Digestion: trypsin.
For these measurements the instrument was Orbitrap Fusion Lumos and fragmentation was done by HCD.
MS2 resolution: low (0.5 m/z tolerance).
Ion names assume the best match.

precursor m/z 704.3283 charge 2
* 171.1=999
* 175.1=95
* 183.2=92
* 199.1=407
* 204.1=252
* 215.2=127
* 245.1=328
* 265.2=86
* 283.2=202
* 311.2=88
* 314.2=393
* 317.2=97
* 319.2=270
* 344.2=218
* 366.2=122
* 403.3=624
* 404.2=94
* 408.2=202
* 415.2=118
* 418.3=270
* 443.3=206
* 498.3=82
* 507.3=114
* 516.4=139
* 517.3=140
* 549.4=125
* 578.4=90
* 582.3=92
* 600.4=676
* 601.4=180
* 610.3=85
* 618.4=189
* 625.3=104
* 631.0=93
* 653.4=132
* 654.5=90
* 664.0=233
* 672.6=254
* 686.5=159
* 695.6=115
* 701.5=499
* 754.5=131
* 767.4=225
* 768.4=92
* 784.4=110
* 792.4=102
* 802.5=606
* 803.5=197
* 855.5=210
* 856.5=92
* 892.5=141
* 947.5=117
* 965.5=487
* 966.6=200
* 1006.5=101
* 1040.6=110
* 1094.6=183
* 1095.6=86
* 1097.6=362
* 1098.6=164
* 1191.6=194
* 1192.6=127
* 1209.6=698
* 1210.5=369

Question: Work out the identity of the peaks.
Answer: {"175.1": "y1+ +R", "403.3": "y3+ +PM", "516.4": "y4+ +I", "653.4": "y5+ +H", "754.5": "y6+ +T", "855.5": "y7+ +T", "1040.6": "y9+ +GQ", "1097.6": "y10+ +G", "549.4": "y10++", "631.0": "y11++ +Y", "311.2": "b2+ +M(ox)Y", "892.5": "b8+", "498.3": "y4-H2O+", "283.2": "a2+", "695.6": "prec-H2O++", "404.2": "y3+ isotope", "856.5": "y7+ isotope", "1098.6": "y10+ isotope"}

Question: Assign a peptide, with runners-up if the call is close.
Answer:
- M(ox)YGGQTTHIPMR (99%)

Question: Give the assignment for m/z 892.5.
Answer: Ion b8+ is the peak at m/z 892.5: the first 8 residues (MYGGQTTH), charge 1+.

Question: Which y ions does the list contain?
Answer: y1, y3, y4, y5, y6, y7, y9, y10 and y11.

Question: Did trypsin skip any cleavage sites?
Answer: No missed sites.

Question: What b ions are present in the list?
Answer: b2 and b8.